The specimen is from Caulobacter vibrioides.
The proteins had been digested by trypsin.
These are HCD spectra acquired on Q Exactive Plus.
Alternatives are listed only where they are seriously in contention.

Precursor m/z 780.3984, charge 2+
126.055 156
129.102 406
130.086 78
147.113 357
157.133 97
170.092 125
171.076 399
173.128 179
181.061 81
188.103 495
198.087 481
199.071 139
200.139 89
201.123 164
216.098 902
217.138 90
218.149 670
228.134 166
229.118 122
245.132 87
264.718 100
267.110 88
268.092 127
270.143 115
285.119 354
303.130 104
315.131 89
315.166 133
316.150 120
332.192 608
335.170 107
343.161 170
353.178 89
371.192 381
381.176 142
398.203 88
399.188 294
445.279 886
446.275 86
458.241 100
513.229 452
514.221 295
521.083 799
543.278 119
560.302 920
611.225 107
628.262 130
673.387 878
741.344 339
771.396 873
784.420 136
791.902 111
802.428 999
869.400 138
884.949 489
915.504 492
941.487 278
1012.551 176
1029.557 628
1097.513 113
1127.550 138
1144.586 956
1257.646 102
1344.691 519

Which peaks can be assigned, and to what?
147.113: y1 +K; 218.149: y2 +A; 332.192: y3 +N; 445.279: y4 +L; 560.302: y5 +D; 673.387: y6 +I; 802.428: y7 +E; 915.504: y8 +L; 1029.557: y9 +N; 1144.586: y10 +D; 1344.691: y12 +SL; 216.098: b2 +QS; 303.130: b3 +S; 129.102: y1-H2O; 130.086: y1-NH3; 200.139: y2-H2O; 201.123: y2-NH3; 315.166: y3-NH3; 543.278: y5-NH3; 784.420: y7-H2O; 1127.550: y10-NH3; 198.087: b2-H2O; 199.071: b2-NH3; 285.119: b3-H2O; 398.203: b4-H2O; 399.188: b4-NH3; 513.229: b5-H2O; 628.262: b6-NH3; 741.344: b7-NH3; 869.400: b8-H2O; 1097.513: b10-H2O; 188.103: a2; 771.396: precursor-H2O++; 228.134: int(NL); 229.118: int(LD); 316.150: int(SLD); 343.161: int(LDN)

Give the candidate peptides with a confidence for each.
QSSLDNLEIDLNAK [confident, 99%]

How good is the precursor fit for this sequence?
Theoretical m/z = 780.3992, thus error = -1.0 ppm.

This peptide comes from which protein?
ExbD-family protein (CCNA_00324, A0A0H3C4A4), residues 88 to 101.

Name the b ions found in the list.
b2 and b3.

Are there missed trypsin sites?
It has none.